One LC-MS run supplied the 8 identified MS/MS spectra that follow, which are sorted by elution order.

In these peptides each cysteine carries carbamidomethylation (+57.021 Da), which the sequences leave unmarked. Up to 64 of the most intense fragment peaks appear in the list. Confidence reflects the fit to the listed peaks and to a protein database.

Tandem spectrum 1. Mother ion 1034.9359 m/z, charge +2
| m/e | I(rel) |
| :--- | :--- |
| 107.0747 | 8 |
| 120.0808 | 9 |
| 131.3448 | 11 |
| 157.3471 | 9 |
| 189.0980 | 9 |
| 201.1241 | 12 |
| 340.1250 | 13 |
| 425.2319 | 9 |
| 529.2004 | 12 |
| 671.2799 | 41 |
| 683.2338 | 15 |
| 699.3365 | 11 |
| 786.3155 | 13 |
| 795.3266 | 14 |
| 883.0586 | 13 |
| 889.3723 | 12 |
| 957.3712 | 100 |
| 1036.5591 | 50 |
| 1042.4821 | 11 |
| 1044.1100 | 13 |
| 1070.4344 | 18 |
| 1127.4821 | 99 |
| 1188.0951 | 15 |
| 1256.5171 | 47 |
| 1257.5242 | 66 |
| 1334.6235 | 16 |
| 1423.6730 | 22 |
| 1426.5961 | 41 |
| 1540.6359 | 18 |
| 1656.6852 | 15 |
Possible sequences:
- GGGGGQDNGLEGLGNDSRDMY (90%)
Ion assignments:
529.2004 b7
671.2799 y5
683.2338 b9-NH3
786.3155 y6
795.3266 b10-H2O
957.3712 y8
1127.4821 y10
1256.5171 y11
1257.5242 y11 iso1

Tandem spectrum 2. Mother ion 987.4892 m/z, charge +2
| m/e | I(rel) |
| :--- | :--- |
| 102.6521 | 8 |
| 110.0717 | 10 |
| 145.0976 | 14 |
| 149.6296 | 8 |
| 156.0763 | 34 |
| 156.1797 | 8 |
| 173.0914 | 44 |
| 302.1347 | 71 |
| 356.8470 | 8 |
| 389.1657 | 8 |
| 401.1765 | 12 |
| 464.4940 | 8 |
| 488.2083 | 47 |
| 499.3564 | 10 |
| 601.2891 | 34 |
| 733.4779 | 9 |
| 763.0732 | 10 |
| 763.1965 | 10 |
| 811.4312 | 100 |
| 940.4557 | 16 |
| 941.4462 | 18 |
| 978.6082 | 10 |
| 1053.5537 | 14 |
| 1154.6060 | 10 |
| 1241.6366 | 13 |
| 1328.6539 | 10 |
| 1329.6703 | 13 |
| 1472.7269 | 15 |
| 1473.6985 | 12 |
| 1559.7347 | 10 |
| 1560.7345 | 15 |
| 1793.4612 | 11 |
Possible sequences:
- TAELSGSSSTLEPIISSSAH (99%)
Ion assignments:
110.0717 H immonium
145.0976 a2
156.0763 y1
173.0914 b2
302.1347 b3
401.1765 y4
488.2083 y5
601.2891 y6
811.4312 y8
940.4557 y9
1053.5537 y10
1154.6060 y11
1241.6366 y12
1328.6539 y13
1472.7269 y15
1559.7347 y16
1560.7345 y16 iso1

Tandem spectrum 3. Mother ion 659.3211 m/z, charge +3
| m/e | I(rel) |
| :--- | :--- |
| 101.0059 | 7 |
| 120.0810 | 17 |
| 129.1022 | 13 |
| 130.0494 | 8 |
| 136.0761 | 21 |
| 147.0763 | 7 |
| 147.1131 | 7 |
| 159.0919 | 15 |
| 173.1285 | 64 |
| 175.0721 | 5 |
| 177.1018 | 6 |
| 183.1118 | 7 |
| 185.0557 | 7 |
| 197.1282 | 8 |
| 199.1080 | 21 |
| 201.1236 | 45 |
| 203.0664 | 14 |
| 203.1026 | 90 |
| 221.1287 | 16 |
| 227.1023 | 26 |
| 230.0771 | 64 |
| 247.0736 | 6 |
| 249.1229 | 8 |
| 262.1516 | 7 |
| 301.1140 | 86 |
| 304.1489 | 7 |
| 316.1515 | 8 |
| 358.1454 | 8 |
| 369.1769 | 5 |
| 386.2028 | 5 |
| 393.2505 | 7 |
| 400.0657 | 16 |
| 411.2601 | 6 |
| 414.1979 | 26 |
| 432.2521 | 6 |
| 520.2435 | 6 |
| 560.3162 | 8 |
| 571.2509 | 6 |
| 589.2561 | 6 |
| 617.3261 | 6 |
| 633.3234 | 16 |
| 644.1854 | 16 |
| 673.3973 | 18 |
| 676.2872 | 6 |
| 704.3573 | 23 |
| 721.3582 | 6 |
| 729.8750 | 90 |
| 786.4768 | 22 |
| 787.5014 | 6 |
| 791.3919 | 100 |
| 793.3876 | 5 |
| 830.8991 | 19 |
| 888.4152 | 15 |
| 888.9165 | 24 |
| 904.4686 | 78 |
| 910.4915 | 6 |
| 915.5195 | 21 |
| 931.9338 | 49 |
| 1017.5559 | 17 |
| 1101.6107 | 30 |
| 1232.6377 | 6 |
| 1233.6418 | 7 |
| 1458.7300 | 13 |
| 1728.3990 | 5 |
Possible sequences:
- LSDSDPEMWELLQREK (99%)
Ion assignments:
129.1022 y1-H2O
147.1131 y1
159.0919 W immonium
173.1285 a2
183.1118 b2-H2O
201.1236 b2
316.1515 b3
358.1454 int PEM
432.2521 y3
560.3162 y4
673.3973 y5
721.3582 y11-NH3²⁺
729.8750 y11²⁺
786.4768 y6
830.8991 y13²⁺
888.4152 y14²⁺
888.9165 y14²⁺ iso1
915.5195 y7
931.9338 y15²⁺
1101.6107 y8
1232.6377 y9
1233.6418 y9 iso1
1458.7300 y11

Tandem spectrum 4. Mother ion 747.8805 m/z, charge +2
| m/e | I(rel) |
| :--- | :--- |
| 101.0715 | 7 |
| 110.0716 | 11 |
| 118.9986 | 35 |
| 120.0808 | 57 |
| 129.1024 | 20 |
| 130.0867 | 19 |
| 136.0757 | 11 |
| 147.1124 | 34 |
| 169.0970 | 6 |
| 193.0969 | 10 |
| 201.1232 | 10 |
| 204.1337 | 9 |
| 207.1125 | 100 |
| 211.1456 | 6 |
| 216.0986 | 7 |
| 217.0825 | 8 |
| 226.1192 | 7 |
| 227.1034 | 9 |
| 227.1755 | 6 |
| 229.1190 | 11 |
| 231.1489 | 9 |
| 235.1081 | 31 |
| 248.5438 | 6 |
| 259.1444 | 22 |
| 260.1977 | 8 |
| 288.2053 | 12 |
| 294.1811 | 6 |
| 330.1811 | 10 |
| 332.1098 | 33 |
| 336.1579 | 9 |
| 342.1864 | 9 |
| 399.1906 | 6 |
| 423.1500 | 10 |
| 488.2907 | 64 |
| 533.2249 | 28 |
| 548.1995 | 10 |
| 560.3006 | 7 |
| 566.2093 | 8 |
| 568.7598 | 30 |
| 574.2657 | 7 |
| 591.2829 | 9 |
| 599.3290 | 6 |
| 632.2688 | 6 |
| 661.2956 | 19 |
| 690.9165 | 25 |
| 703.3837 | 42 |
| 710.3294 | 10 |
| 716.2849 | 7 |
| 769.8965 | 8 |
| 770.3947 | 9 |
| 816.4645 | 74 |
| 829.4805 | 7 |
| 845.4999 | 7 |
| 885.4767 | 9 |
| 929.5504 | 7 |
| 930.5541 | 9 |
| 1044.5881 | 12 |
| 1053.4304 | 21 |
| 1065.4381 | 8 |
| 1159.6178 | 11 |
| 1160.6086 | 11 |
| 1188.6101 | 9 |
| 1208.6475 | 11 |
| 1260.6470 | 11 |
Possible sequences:
- SFTDDIISQPMLK (99%)
Ion assignments:
101.0715 Q immonium
120.0808 F immonium
129.1024 y1-H2O
130.0867 y1-NH3
147.1124 y1
201.1232 int IS
207.1125 a2
216.0986 int SQ
217.0825 int TD
226.1192 int QP
227.1755 int II
229.1190 int DI
235.1081 b2
260.1977 y2
332.1098 int TDD
336.1579 b3
342.1864 int PML
488.2907 y4
548.1995 b5-H2O
566.2093 b5
599.3290 y5-NH3
703.3837 y6
816.4645 y7
929.5504 y8
1044.5881 y9
1159.6178 y10
1260.6470 y11

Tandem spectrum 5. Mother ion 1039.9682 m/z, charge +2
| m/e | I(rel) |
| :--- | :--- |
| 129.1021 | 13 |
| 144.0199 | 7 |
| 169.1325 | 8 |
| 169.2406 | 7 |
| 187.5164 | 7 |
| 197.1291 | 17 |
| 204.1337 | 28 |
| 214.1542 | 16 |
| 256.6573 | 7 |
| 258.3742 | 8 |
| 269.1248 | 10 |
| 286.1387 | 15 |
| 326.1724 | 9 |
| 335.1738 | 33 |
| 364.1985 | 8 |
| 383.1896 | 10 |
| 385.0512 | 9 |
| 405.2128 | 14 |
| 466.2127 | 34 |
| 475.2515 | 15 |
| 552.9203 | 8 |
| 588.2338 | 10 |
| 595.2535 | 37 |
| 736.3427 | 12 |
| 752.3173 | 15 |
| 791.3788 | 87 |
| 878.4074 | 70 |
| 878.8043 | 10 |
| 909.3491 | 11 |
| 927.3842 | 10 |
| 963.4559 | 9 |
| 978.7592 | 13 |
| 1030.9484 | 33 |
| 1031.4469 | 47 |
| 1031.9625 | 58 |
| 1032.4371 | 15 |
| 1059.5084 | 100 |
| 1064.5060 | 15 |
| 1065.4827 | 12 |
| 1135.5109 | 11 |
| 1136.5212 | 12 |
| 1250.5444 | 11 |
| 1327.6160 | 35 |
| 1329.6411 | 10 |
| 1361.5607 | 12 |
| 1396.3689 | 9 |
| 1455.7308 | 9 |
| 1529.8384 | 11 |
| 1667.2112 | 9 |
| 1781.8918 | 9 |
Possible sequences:
- QLGTGQDEDAWSPVEMMGK (90%)
Ion assignments:
129.1021 y1-H2O
169.1325 int PV-CO
197.1291 int PV
204.1337 y2
214.1542 a2
326.1724 int PVE
335.1738 y3
383.1896 b4-NH3
466.2127 y4
595.2535 y5
791.3788 y7
878.4074 y8
927.3842 b9-NH3
1030.9484 parent-H2O²⁺
1031.4469 parent-NH3²⁺
1064.5060 y9
1135.5109 y10
1136.5212 y10 iso1
1250.5444 y11
1361.5607 y12-H2O

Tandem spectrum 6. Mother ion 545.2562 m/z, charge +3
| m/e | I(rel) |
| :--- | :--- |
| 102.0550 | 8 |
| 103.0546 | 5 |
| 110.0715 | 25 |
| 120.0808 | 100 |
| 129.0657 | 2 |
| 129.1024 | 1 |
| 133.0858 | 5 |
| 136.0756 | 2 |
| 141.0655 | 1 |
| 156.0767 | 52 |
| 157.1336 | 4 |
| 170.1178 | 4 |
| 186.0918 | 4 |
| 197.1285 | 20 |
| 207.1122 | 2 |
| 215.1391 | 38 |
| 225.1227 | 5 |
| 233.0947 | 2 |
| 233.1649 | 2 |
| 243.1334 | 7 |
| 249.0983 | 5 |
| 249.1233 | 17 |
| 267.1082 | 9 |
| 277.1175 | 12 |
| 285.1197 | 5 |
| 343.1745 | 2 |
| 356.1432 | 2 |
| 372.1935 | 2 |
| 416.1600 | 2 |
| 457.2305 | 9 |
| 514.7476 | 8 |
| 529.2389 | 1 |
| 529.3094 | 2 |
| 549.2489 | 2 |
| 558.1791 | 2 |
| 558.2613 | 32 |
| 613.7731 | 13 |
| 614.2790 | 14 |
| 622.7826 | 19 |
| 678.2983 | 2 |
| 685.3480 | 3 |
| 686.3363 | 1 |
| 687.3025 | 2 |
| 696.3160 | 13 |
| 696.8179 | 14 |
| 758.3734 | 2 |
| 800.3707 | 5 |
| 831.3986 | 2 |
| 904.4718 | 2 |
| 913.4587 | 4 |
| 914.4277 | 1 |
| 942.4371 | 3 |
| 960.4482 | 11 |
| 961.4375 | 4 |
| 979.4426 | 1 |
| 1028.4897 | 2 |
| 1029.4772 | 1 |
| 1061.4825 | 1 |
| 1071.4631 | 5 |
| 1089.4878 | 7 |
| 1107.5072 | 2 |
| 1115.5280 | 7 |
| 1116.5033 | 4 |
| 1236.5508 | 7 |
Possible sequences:
- ELFESDLDRIMEH (99%)
Ion assignments:
102.0550 a1
110.0715 H immonium
120.0808 F immonium
156.0767 y1
215.1391 a2
225.1227 b2-H2O
243.1334 b2
249.1233 int FE-CO
267.1082 y2-H2O
277.1175 int FE
285.1197 y2
343.1745 y5²⁺
372.1935 b3-H2O
416.1600 y3
457.2305 y7²⁺
514.7476 y8²⁺
529.2389 y4
549.2489 y9-H2O²⁺
558.2613 y9²⁺
613.7731 y10-H2O²⁺
614.2790 y10-NH3²⁺
622.7826 y10²⁺
685.3480 y5
687.3025 y11-H2O²⁺
696.3160 y11²⁺
696.8179 y11²⁺ iso1
800.3707 y6
913.4587 y7
1028.4897 y8
1115.5280 y9

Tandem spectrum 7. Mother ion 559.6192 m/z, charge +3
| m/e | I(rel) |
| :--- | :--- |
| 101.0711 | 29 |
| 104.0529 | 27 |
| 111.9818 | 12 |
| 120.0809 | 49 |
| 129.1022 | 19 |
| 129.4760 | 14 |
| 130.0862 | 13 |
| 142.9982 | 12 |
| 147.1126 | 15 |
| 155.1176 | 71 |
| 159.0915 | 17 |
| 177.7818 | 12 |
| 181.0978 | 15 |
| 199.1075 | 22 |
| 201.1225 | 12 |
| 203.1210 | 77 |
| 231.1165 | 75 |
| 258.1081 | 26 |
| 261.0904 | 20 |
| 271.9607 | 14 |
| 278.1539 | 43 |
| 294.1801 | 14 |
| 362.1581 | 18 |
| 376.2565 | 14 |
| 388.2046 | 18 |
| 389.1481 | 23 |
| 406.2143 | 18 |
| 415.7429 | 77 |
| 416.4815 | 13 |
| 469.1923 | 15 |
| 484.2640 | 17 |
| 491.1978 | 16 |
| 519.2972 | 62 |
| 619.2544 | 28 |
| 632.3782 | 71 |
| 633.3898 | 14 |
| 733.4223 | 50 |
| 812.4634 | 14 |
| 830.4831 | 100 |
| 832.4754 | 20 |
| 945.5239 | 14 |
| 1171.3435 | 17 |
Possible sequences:
- VMMEQLDPTLLQMK (99%)
Ion assignments:
101.0711 Q immonium
104.0529 M immonium
129.1022 y1-H2O
130.0862 y1-NH3
147.1126 y1
181.0978 int PT-H2O
199.1075 int PT
203.1210 a2
231.1165 b2
258.1081 int EQ
261.0904 int ME
278.1539 y2
362.1581 b3
388.2046 y3-H2O
389.1481 int MEQ
406.2143 y3
415.7429 y7²⁺
491.1978 b4
519.2972 y4
619.2544 b5
632.3782 y5
733.4223 y6
812.4634 y7-H2O
830.4831 y7
945.5239 y8

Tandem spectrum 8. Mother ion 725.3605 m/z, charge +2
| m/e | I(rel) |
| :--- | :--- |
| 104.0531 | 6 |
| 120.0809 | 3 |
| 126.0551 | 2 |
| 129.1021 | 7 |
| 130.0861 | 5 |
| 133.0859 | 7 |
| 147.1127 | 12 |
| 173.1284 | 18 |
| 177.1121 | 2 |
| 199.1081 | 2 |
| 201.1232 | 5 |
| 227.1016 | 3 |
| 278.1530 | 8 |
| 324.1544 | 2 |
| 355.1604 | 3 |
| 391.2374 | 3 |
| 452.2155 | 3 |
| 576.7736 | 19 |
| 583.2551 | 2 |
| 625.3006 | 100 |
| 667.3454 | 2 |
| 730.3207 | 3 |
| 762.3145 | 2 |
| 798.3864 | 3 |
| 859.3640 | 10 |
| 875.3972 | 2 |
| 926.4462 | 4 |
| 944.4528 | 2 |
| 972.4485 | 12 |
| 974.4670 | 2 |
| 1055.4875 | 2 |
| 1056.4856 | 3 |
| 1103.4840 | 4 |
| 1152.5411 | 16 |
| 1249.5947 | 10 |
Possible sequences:
- SLPPEQMFELMK (99%)
Ion assignments:
104.0531 M immonium
120.0809 F immonium
129.1021 y1-H2O
130.0861 y1-NH3
147.1127 y1
173.1284 a2
199.1081 int PE-CO
201.1232 b2
227.1016 int PE
278.1530 y2
324.1544 int PPE
355.1604 int PEQ
391.2374 y3
452.2155 int PPEQ
576.7736 y9²⁺
583.2551 int PPEQM
625.3006 y10²⁺
667.3454 y5
730.3207 int PPEQMF
762.3145 int PEQMFE
798.3864 y6
926.4462 y7
1055.4875 y8
1152.5411 y9
1249.5947 y10

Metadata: The sample under study is from Homo sapiens. The sample: method: Q Exactive, LC-MS/MS. Fragmentation technique: HCD.